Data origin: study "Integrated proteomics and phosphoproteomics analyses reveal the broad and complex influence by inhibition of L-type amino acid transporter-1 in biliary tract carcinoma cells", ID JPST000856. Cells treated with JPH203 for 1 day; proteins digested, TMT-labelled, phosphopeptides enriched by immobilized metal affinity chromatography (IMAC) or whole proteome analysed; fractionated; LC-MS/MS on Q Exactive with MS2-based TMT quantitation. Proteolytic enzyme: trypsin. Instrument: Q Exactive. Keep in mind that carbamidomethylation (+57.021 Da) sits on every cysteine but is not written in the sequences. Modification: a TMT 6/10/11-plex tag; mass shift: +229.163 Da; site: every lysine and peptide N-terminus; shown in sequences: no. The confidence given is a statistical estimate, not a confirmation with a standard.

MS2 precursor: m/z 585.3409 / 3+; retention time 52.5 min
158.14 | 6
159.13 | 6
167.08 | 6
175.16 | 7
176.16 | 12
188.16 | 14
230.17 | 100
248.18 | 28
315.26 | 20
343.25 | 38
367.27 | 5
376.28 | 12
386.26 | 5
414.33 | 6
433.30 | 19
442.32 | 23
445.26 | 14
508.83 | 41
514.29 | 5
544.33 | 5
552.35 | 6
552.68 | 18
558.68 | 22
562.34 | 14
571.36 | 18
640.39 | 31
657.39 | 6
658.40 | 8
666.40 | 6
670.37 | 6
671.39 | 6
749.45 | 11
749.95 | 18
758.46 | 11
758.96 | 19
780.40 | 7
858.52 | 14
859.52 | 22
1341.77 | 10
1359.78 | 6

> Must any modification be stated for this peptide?
Yes. The peptide carries the following: phosphorylation on S4.

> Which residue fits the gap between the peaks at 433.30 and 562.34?
The gap comes to 129.04. The residue that fits is glutamate (E), residue mass 129.04.

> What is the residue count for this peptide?
A total of 9 residues.

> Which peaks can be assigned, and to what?
376.28 y1 +K, 433.30 y2 +G, 562.34 y3 +E, 508.83 y5++ +PK, 343.25 b1 +L, 442.32 b2 +V, 571.36 b3 +E, 544.33 y3-H2O, 657.39 y8-H3PO4++, 640.39 b4-H3PO4, 315.26 a1, 414.33 a2, 552.68 precursor-H3PO4+++, 230.17 cleaved tag

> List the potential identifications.
LVES[+79.9663]PKEGK, 0.99

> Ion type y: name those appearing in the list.
y1, y2, y3 and y5.

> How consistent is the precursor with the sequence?
The mass error is +0.8 ppm, as the calculated m/z is 585.3405.

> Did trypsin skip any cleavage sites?
1, located after K6.

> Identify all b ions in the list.
b1, b2 and b3.